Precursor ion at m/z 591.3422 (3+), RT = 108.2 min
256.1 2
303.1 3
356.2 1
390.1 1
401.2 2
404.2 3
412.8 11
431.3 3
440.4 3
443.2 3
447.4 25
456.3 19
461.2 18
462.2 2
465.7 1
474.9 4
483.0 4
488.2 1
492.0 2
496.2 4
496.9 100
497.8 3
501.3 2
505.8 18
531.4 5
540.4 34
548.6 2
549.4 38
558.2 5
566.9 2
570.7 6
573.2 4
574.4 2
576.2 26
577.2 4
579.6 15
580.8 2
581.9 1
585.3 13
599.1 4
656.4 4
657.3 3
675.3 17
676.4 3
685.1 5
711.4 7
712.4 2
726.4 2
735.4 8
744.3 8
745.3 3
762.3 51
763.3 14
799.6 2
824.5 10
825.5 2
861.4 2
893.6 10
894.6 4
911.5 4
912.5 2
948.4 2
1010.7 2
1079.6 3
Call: [TMT6plex]-LASPLLSVSVDGTQR
P(correct): 0.99
Other candidates: none found
Modified residues: a TMT 6/10/11-plex tag on the N-terminus
Organism: Homo sapiens
Neutral mass: 1771.005 Da
Identified fragments: 303.1 y2, 404.2 y3, 412.8 b6 2+, 431.3 y8 2+, 443.2 y4-H2O, 447.4 b7-H2O 2+, 456.3 b7 2+, 461.2 y4, 462.2 y4 iso1, 474.9 y9 2+, 496.9 b8-H2O 2+, 501.3 b3, 505.8 b8 2+, 531.4 y10 2+, 540.4 b9-H2O 2+, 549.4 b9 2+, 558.2 y5-H2O, 576.2 y5, 577.2 y5 iso1, 585.3 parent-H2O 3+, 656.4 b11 2+, 675.3 y6, 676.4 y6 iso1, 711.4 b5, 712.4 b5 iso1, 735.4 b13 2+, 744.3 y7-H2O, 762.3 y7, 763.3 y7 iso1, 824.5 b6, 825.5 b6 iso1, 861.4 y8, 893.6 b7-H2O, 894.6 b7-H2O iso1, 911.5 b7, 912.5 b7 iso1, 948.4 y9, 1010.7 b8, 1079.6 b9-H2O

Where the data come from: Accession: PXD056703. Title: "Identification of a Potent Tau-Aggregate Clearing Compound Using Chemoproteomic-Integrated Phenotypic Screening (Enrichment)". The biological source of the sample is Homo sapiens. Proteins were digested with trypsin. Peptides were fragmented with CID and the spectra were recorded on Orbitrap Fusion Lumos. Expect fragment mass errors of up to 0.5 m/z.